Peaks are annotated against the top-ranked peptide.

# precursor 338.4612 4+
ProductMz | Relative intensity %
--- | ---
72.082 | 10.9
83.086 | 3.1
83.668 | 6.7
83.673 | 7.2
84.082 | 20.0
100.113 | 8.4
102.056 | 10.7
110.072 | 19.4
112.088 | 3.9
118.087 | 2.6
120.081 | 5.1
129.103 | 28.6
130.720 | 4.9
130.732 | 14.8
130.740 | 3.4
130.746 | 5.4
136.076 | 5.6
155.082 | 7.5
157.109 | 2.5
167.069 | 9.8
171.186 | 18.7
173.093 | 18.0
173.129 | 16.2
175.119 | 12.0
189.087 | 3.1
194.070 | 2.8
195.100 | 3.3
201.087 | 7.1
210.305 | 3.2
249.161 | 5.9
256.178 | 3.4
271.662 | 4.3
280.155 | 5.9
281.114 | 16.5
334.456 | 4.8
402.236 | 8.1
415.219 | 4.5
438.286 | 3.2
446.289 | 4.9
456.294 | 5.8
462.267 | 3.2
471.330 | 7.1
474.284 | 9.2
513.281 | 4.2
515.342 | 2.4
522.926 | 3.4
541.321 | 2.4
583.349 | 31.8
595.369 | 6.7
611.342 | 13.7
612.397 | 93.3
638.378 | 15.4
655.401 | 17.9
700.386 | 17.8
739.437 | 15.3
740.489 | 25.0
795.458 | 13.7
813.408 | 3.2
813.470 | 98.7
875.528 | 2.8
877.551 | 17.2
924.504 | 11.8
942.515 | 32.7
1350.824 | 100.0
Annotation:
175.119: y1
515.342: y4
612.397: y5
740.489: y6
877.551: y7
256.178: b2
474.284: b4
611.342: b5
739.437: b6
157.109: y1-H2O
595.369: y5-NH3
120.081: b2-NH3²⁺
446.289: a4
583.349: a5
1350.824: precursor
438.286: PAIR internal
72.082: V immonium
84.082: K-NH3 immonium
110.072: H immonium
112.088: R-NH3 immonium
Ranking:
1. VRFAHKPAIRR | very high
Calculated mass: 1349.8157 Da
Mass error: +0.0 ppm
Bonds covered: 6 of 10
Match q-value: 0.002
Source protein: Zinc finger and BTB domain-containing protein 12 (ZBTB12, Q9Y330)
Protein positions: 422-432
Precursor neutral mass: 1349.816 Da
Order taken from the database: V1-R2, F3-A4, A8-R10

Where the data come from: Organism of origin: Homo sapiens. The study sought tumor-specific antigens for an anti-leukemia vaccine by deep profiling of MHC class I-presented peptides from primary acute myeloid leukemia samples of 19 patients. Immunopeptidomes were searched against personalized canonical proteomes derived from each patient's RNA sequencing. One patient sample was expanded as a xenograft tumor in immunodeficient mice. Sample details: material: xenograft tumor from NSG mouse; clinical group: acute myeloid leukemia; extract: MHC class I peptides. The peptides were not produced by a protease digestion step. Instrument: Q Exactive HF.